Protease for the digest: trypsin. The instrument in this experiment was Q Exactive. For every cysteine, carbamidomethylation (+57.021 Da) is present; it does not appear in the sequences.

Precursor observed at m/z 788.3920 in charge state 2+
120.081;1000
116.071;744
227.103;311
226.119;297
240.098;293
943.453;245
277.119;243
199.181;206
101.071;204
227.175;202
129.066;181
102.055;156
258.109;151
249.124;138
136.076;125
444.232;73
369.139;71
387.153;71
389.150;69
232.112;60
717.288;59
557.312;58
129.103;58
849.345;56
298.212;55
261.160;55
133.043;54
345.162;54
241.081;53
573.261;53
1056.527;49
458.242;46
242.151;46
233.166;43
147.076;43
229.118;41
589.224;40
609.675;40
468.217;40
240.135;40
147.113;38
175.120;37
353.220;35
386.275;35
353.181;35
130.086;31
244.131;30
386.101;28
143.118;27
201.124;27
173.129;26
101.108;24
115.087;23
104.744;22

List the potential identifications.
ILACVEEQLFEQP
How sure: 0.99
Next best: -

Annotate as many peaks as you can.
immonium Q = 101.071 | immonium E = 102.055 | y1 = 116.071 | immonium F = 120.081 | immonium C(cam) = 133.043 | a2 = 199.181 | internal VE-CO = 201.124 | y2-H2O = 226.119 | y2-NH3 = 227.103 | b2 = 227.175 | internal VE = 229.118 | internal LF-CO = 233.166 | internal EQ-H2O = 240.098 | internal QL = 242.151 | y2 = 244.131 | internal FE-CO = 249.124 | internal EQ = 258.109 | internal LF = 261.160 | internal FE = 277.119 | b3 = 298.212 | internal EEQ-H2O = 369.139 | internal EEQ = 387.153 | internal CVE = 389.150 | b4 = 458.242 | b5 = 557.312 | b8 = 943.453 | b9 = 1056.527

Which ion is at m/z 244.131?
It is y2 at m/z 244.131: the last 2 residues (QP), charge 1+.

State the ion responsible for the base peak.
Ion: immonium F. m/z: 120.081. Corresponds to the immonium ion of phenylalanine.

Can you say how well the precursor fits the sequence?
That is an error of +2.8 ppm, since the calculated m/z is 788.3898.

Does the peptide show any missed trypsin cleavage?
No, none.